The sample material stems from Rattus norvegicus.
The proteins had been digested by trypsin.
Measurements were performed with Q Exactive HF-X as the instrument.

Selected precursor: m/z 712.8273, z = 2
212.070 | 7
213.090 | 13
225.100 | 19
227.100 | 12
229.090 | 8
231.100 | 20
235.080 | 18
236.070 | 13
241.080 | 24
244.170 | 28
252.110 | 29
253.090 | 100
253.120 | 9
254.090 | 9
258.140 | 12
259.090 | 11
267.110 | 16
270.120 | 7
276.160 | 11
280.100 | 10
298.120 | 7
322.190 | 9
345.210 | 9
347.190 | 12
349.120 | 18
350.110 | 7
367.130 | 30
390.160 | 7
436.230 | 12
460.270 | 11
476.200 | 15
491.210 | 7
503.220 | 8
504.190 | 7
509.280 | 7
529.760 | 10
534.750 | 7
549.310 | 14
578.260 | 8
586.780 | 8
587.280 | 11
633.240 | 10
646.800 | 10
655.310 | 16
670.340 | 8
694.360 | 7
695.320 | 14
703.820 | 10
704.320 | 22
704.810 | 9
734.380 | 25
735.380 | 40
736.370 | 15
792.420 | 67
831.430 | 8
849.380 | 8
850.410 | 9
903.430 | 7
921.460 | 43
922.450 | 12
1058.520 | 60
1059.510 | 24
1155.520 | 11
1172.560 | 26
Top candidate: DHNHEGWLNFR
Assignment confidence: high
Mods: none
Formula: C63H85N21O18
Theoretical neutral mass: 1423.6381 Da
Precursor mass error: +1.3 ppm
Matched intensity: 62%
Observed mass: 1423.640 Da
Specificity: one end was not made by the enzyme
Fragment annotation:
212.070 | 7 ?
213.090 | 13 ?
225.100 | 19 a2
227.100 | 12 ?
229.090 | 8 ?
231.100 | 20 ?
235.080 | 18 b2-H2O
236.070 | 13 ?
241.080 | 24 ?
244.170 | 28 ?
252.110 | 29 int. HN
253.090 | 100 b2
253.120 | 9 ?
254.090 | 9 ?
258.140 | 12 ?
259.090 | 11 ?
267.110 | 16 int. HE
270.120 | 7 ?
276.160 | 11 ?
280.100 | 10 ?
298.120 | 7 ?
322.190 | 9 y2
345.210 | 9 ?
347.190 | 12 ?
349.120 | 18 b3-H2O
350.110 | 7 b3-NH3
367.130 | 30 b3
390.160 | 7 ?
436.230 | 12 y3
460.270 | 11 ?
476.200 | 15 a4
491.210 | 7 ?
503.220 | 8 ?
504.190 | 7 b4
509.280 | 7 ?
529.760 | 10 y8++
534.750 | 7 ?
549.310 | 14 y4
578.260 | 8 y9-NH3++
586.780 | 8 y9++
587.280 | 11 y9++ iso1
633.240 | 10 b5
646.800 | 10 y10-NH3++
655.310 | 16 y10++
670.340 | 8 ?
694.360 | 7 ?
695.320 | 14 ?
703.820 | 10 precursor-H2O++
704.320 | 22 precursor-NH3++
704.810 | 9 ?
734.380 | 25 ?
735.380 | 40 y5
736.370 | 15 ?
792.420 | 67 y6
831.430 | 8 ?
849.380 | 8 ?
850.410 | 9 ?
903.430 | 7 y7-H2O
921.460 | 43 y7
922.450 | 12 ?
1058.520 | 60 y8
1059.510 | 24 ?
1155.520 | 11 y9-NH3
1172.560 | 26 y9